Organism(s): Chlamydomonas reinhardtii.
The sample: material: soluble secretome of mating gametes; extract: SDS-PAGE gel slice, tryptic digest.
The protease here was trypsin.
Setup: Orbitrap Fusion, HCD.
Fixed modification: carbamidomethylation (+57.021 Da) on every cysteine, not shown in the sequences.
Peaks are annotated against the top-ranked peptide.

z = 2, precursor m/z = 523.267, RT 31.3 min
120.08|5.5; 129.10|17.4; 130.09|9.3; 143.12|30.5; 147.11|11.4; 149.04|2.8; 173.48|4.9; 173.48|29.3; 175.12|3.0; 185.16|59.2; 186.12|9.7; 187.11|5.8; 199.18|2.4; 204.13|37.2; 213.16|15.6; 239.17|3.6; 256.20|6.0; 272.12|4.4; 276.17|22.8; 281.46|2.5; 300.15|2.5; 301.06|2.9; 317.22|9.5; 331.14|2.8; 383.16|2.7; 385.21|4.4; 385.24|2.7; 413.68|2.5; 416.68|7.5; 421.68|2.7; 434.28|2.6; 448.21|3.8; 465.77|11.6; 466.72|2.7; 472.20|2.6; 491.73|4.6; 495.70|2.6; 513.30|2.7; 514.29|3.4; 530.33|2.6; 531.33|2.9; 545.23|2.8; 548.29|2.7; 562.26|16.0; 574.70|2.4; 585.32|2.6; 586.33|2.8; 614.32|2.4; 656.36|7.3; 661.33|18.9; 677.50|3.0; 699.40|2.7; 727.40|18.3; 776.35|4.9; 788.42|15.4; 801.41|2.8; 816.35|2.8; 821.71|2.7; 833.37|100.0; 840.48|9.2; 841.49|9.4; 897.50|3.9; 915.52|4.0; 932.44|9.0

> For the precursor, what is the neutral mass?
It is 1044.519 Da, since (m/z − 1.00728) × 2 gives that value.

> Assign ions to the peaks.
[(175.12, "y1"), (276.17, "y2"), (448.21, "y4"), (562.26, "y5"), (661.33, "y6"), (776.35, "y7"), (833.37, "y8"), (932.44, "y9"), (466.72, "y9++"), (213.16, "b2"), (385.21, "b4"), (545.23, "y5-NH3"), (816.35, "y8-NH3"), (185.16, "a2"), (272.12, "int VGD")]

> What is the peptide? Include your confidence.
LVGDVNGDTR, 99%

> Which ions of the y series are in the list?
y1, y2, y4, y5, y6, y7, y8 and y9.

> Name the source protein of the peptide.
Thioredoxin domain-containing protein (CHLRE_14g624201v5, A0A2K3CY77), residues 297 to 306.

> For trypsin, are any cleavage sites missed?
Missed cleavages: none.